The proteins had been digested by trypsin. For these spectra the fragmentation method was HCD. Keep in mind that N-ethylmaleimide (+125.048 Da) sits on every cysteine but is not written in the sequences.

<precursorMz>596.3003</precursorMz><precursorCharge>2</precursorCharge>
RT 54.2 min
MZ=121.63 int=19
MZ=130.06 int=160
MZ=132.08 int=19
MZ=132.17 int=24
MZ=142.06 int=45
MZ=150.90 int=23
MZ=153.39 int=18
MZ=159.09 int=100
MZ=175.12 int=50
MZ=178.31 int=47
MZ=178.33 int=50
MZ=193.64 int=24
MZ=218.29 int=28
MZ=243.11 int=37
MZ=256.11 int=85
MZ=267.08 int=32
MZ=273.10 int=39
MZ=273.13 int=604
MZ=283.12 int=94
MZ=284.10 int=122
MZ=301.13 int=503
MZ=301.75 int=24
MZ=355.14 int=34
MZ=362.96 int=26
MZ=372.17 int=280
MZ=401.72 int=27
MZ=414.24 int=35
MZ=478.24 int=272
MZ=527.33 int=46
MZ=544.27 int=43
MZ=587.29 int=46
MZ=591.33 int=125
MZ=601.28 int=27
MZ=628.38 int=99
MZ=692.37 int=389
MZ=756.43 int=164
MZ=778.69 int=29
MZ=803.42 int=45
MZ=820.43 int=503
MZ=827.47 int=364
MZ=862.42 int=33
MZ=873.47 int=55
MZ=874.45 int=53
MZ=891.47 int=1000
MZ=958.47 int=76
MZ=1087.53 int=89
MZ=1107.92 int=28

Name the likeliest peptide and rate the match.
1. NWAQTLGM[Oxidation]VR: 0.99

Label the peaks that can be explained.
Imm-W at 159.09, y1 at 175.12, a2 at 273.13, b2-H2O at 283.12, b2-NH3 at 284.10, b2 at 301.13, b3-NH3 at 355.14, b3 at 372.17, y7-H2O++ at 401.72, y4-CH4SO at 414.24, y4 at 478.24, y5-CH4SO at 527.33, p-H2O++ at 587.29, y5 at 591.33, b5 at 601.28, y6-CH4SO at 628.38, y6 at 692.37, y7-CH4SO at 756.43, y7 at 820.43, y8-CH4SO at 827.47, y8-H2O at 873.47, y8-NH3 at 874.45, y8 at 891.47

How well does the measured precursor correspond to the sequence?
The m/z calculates to 596.3006, so the error is -0.5 ppm.